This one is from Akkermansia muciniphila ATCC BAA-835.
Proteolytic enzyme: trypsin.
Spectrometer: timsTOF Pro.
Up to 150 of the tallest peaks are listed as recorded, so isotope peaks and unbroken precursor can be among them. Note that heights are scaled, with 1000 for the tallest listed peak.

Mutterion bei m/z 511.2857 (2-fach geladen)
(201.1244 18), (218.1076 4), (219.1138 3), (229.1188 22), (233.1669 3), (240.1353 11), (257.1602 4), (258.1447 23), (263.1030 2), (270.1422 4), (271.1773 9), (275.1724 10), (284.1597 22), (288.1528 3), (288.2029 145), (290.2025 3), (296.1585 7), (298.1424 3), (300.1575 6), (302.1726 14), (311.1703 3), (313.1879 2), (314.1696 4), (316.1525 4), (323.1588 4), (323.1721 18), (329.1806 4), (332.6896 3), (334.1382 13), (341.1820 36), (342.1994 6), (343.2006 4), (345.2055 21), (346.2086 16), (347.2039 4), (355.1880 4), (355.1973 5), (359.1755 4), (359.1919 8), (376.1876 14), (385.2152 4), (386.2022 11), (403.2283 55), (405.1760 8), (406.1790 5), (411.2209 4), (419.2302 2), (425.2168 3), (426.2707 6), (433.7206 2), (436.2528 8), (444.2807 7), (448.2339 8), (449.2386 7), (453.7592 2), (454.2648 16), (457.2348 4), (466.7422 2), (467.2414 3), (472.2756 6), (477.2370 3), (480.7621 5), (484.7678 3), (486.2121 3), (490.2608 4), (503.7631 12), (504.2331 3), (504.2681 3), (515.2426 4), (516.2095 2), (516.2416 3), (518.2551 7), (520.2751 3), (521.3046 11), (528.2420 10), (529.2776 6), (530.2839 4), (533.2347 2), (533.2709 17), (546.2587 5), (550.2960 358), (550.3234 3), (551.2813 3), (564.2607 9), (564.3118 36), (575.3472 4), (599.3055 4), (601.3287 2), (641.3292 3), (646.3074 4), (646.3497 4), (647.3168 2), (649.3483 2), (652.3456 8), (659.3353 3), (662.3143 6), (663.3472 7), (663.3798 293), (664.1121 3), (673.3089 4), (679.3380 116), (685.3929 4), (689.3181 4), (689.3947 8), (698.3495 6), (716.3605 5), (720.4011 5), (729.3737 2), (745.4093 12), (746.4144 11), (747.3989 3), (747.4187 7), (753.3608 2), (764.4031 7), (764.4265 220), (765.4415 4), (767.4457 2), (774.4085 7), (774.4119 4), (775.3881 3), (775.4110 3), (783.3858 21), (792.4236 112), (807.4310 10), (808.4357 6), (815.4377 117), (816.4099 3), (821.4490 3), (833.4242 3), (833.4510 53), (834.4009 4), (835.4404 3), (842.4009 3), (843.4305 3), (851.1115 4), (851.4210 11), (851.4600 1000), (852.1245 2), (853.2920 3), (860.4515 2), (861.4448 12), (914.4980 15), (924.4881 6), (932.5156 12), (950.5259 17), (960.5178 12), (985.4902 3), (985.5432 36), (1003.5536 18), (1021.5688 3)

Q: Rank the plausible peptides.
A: AVSTLFDLR [secure]

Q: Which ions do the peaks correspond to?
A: 240.1353: b3-H2O; 258.1447: b3; 263.1030: internal FD; 270.1422: internal VST-H2O; 271.1773: y2-NH3; 284.1597: internal STL-H2O; 288.1528: internal VST; 288.2029: y2; 302.1726: internal STL; 341.1820: b4-H2O; 359.1919: b4; 376.1876: internal LFD; 385.2152: y3-H2O; 386.2022: y3-NH3; 403.2283: y3; 444.2807: a5; 449.2386: internal STLF; 454.2648: b5-H2O; 472.2756: b5; 533.2709: y4-NH3; 550.2960: y4; 601.3287: b6-H2O; 646.3497: y5-NH3; 663.3798: y5; 716.3605: b7-H2O; 747.3989: y6-NH3; 764.4265: y6; 833.4510: y7-H2O; 851.4600: y7; 932.5156: y8-H2O; 950.5259: y8; 1021.5688: p
Likely interfering peptide: DLLDAFAQK/2 at m/z 510.77, with 229.1188: b2; 275.1724: y2; 342.1994: b3; 346.2086: y3; 564.3118: y5; 679.3380: y6; 792.4236: y7